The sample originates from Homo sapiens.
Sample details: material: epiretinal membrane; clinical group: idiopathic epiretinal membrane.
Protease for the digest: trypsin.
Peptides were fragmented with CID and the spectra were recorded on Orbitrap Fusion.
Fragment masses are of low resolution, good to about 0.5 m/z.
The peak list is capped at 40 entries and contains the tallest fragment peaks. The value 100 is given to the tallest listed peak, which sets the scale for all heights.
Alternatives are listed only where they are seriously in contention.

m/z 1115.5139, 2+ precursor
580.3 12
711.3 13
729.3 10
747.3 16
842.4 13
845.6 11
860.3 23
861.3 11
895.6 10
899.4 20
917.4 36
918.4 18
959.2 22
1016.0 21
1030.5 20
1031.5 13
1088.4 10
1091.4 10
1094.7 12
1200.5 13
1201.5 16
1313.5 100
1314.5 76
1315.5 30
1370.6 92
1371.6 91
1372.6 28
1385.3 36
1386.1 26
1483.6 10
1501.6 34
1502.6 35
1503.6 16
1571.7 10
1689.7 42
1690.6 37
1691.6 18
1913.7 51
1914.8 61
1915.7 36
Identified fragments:
580.3,b7-H2O+
711.3,b8-H2O+
729.3,b8+
747.3,y7+
842.4,b9-H2O+
845.6,y17++
860.3,b9+
861.3,b9+ M+1
899.4,b10-H2O+ or y9-H2O+
917.4,y9+ or b10+
959.2,y20++
1030.5,y10+ or b11+
1200.5,y12+ or b13+
1313.5,y13+
1314.5,y13+ M+1
1370.6,y14+
1371.6,y14+ M+1
1483.6,b16+
1501.6,y15+
1502.6,y15+ M+1
1689.7,y17+
1690.6,y17+ M+1
1913.7,b20+
1914.8,b20+ M+1
Peptide call: EALGAVGMMGP[Oxidation]P[Oxidation]GP[Oxidation]P[Oxidation]GPP[Oxidation]GYP[Oxidation]GK [20%]; alternatively EALGAVGMMGP[Oxidation]P[Oxidation]GPP[Oxidation]GP[Oxidation]P[Oxidation]GYP[Oxidation]GK [15%]; alternatively something else [65%]
These differ only in where the modification sits.
Precursor neutral mass: 2229.013 Da